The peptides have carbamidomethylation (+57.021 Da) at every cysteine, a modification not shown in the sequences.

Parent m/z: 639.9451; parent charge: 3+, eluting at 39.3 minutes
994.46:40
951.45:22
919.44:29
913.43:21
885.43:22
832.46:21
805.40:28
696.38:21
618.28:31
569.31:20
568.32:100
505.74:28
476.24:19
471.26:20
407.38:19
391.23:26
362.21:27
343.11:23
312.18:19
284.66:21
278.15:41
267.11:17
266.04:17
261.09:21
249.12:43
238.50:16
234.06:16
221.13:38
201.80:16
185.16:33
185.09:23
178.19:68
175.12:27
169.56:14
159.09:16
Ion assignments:
175.12 y1
471.26 y4
568.32 y5
284.66 y5^2
696.38 y6
913.43 y8
505.74 y9^2
343.11 b3-H2O
Peptide matches:
1. EACMEISSPGCQPPAQR [90%]
PTMs: only the fixed ones; Elemental formula: C76H124N24O28S3; Precursor error: -2.3 ppm; Backbone bonds with an ion: 6 of 16; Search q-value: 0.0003; Organism: Homo sapiens; Order taken from the database: E1-S8, G10-C11, P14-Q16

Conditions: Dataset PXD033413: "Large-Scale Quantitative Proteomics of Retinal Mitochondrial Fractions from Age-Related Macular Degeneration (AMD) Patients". The sample material stems from Homo sapiens. Sample details: material: retinal pigment epithelium, organelle-enriched fraction; clinical group: early AMD (Minnesota Grading System stage 2). Enzyme: trypsin. Instrument of acquisition: Orbitrap Fusion Lumos.